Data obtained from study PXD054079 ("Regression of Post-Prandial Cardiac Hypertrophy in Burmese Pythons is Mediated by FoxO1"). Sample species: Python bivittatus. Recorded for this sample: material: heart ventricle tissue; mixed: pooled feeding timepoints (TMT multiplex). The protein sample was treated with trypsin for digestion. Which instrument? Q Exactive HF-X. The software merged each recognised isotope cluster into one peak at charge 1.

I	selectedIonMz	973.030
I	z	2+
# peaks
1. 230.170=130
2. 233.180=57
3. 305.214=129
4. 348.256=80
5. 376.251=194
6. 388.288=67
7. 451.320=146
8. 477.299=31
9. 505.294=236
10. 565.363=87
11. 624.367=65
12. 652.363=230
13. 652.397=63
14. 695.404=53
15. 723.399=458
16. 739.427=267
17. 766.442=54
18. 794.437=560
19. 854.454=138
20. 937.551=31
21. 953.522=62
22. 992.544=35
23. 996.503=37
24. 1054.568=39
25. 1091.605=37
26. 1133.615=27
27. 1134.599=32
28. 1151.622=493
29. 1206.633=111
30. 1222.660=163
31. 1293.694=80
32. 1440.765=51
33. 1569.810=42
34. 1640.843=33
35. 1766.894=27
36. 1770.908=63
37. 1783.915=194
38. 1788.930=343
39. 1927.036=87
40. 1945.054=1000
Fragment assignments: 305.21 (tag ion); 348.26 (a1); 376.25 (b1); 451.32 (y1); 477.30 (a2); 505.29 (b2); 565.36 (y2); 624.37 (a3); 652.36 (b3); 652.40 (y3); 695.40 (a4); 723.40 (b4); 739.43 (y4); 766.44 (a5); 794.44 (b5); 854.45 (y5); 953.52 (y6); 992.54 (b7); 1054.57 (y7); 1091.61 (b8); 1133.62 (y8-H2O); 1134.60 (y8-NH3); 1151.62 (y8); 1206.63 (b9); 1222.66 (y9); 1293.69 (y10); 1440.77 (y11); 1569.81 (y12); 1945.05 (p)
Putative IDs:
1) (+304.21)-AEFAAPTVDSSNK(+304.21) (prob. 99%)
Modifications: a TMTpro tag on the N-terminus and a TMTpro tag on K13; Molecular formula: C73[13C]14H139N17[15N]4O28; Calculated monoisotopic mass: 1944.0450 Da; Intensity explained: 82%; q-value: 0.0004; Source protein: Exosome complex component RRP43 (EXOSC8, A0A9F2R1A8); Protein positions: 68-80; Neutral mass: 1944.045 Da